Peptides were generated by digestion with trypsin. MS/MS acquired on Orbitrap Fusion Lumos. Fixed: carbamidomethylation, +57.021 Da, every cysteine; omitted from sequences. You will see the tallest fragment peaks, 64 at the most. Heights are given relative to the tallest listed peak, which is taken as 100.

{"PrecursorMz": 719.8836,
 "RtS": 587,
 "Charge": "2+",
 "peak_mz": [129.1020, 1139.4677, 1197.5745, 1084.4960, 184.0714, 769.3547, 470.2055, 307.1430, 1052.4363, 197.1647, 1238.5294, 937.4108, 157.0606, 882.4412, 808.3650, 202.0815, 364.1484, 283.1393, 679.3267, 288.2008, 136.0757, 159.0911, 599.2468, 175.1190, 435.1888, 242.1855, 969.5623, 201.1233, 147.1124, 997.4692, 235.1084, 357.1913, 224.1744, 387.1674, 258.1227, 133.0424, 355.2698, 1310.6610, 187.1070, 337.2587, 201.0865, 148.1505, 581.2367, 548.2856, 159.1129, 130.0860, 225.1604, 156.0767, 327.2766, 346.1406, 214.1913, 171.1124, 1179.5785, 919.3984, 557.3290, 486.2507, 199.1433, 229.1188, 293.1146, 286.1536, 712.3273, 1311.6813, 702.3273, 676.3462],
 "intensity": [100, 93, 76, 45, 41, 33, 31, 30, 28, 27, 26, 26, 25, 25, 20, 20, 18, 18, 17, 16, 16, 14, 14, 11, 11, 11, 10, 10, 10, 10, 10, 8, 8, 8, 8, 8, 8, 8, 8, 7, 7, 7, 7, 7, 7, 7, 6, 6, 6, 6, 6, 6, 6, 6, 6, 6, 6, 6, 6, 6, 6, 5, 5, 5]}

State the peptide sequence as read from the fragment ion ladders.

The precursor ion at m/z 719.8836 carries charge 2+, so its neutral mass is 1437.753 Da.

y ladder, read from the C-terminal end, beginning with water plus a proton (19.018):
y1 147.1124: +128.0946 = K
y2 307.1430: +160.0306 = C(+57.02)
y3 470.2055: +163.0625 = Y
y4 599.2468: +129.0413 = E
y5 712.3273: +113.0805 = L/I
y6 769.3547: +57.0274 = G
y7 882.4412: +113.0865 = L/I
y8 997.4692: +115.0280 = D
y9 1084.4960: +87.0268 = S
y10 1197.5745: +113.0785 = L/I
y11 1310.6610: +113.0865 = L/I
From the last y ion up to MH+: 128.10 = K

Take a proton (1.007) as the start and read the b series from the N-terminus:
b2 242.1855: +241.1782 = a gap that could be K + L/I
b3 355.2698: +113.0843 = L/I
b5 557.3290: +202.0592 = a gap that could be A + M, or D + S
b? 969.5623: +412.2333 = a gap (residues unknown)
Final b -> MH+ less water: 451.19 = a gap (residues unknown)

The spectrum matches KILSDIGLEYCK, whose calculated mass is 1437.754 Da. The ladders do not distinguish L from I.

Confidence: very strong, 99%
Peaks accounted for: 129.1020 -> y1-H2O | 130.0860 -> y1-NH3 | 133.0424 -> immonium C(cam) | 136.0757 -> immonium Y | 147.1124 -> y1 | 214.1913 -> a2 | 224.1744 -> b2-H2O | 225.1604 -> b2-NH3 | 242.1855 -> b2 | 307.1430 -> y2 | 327.2766 -> a3 | 337.2587 -> b3-H2O | 355.2698 -> b3 | 470.2055 -> y3 | 557.3290 -> b5 | 581.2367 -> y4-H2O | 599.2468 -> y4 | 712.3273 -> y5 | 769.3547 -> y6 | 882.4412 -> y7 | 969.5623 -> b9 | 997.4692 -> y8 | 1084.4960 -> y9 | 1179.5785 -> y10-H2O | 1197.5745 -> y10 | 1310.6610 -> y11